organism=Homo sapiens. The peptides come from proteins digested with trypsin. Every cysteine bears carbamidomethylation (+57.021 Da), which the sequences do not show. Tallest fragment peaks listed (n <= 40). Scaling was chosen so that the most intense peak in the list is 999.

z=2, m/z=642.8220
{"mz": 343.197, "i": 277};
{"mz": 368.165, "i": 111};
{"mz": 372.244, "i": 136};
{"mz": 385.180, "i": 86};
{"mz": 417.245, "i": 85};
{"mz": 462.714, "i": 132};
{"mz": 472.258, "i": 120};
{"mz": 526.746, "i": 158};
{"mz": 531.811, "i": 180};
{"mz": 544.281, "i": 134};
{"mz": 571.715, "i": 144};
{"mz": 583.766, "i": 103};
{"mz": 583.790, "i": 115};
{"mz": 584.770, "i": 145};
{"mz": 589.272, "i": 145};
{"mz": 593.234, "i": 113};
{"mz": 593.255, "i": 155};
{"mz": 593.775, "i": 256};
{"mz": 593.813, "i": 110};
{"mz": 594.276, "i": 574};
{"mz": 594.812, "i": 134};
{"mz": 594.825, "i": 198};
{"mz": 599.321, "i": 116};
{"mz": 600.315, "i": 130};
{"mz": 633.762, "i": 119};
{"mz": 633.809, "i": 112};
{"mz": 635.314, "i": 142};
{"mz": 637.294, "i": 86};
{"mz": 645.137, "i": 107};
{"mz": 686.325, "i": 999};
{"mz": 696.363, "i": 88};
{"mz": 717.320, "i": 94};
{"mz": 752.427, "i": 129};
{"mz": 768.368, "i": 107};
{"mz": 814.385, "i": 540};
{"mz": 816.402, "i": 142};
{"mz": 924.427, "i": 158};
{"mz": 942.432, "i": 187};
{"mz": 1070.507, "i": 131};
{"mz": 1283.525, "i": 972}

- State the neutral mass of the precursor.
  1283.629 Da, found by subtracting 1.00728 from the m/z and multiplying the difference by 2.

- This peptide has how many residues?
  11 residues in total.

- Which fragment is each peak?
  343.197	b3
462.714	y8-H2O^2+
526.746	y9-H2O^2+
583.790	y10-NH3^2+
589.272	y5
599.321	b5
633.809	precursor-H2O^2+
686.325	y6
696.363	b6
814.385	y7
924.427	y8-H2O
942.432	y8
1070.507	y9

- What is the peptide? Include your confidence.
  TLQQQPGDQNR - 0.99

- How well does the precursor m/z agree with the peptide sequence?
  The deviation from the calculated m/z of 642.8182 is +5.9 ppm.

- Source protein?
  Cytosolic carboxypeptidase 1 (AGTPBP1, Q9UPW5), residues 508 to 518.

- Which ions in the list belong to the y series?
  y5, y6, y7, y8 and y9.

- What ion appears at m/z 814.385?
  What appears at m/z 814.385 is y7, namely the last 7 residues (QPGDQNR), charge 1+.